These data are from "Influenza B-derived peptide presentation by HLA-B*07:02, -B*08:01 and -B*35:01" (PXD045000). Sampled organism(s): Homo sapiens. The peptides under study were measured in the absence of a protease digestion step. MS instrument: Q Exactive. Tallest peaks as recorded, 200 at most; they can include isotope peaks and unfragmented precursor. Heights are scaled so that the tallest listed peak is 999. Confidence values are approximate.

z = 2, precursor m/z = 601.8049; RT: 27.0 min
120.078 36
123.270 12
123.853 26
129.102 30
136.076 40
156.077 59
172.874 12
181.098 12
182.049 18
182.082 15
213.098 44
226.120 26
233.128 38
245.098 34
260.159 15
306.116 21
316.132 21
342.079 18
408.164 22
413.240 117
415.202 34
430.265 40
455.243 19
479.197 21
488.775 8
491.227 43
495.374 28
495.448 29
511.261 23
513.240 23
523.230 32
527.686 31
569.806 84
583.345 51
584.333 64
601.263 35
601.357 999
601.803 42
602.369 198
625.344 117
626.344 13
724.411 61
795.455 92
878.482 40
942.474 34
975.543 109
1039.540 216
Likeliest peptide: YPM(+15.99)AVGLNKGH (99%)
Monoisotopic mass: 1201.5914 Da
Matched intensity: 37%
Bond coverage: 8 of 10
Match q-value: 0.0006
Protein: Large ribosomal subunit protein eL36 (RPL36, Q9Y3U8)
Location: 5-15
Measured neutral mass: 1201.595 Da
Order not shown by the fragments: G6-L7, N8-K9
Labelled peaks:
136.076 immonium Y
156.077 y(1)
213.098 y(2)
233.128 a(2)
245.098 PM(+15.99) internal
316.132 PM(+15.99)A internal
408.164 b(3)
415.202 b(4)-CH4SO
455.243 y(4)
479.197 b(4)
569.806 prec-CH4SO++
601.803 prec++
625.344 y(6)
626.344 y(6) 13C
724.411 y(7)
795.455 y(8)
878.482 y(9)-CH4SO
942.474 y(9)
975.543 y(10)-CH4SO
1039.540 y(10)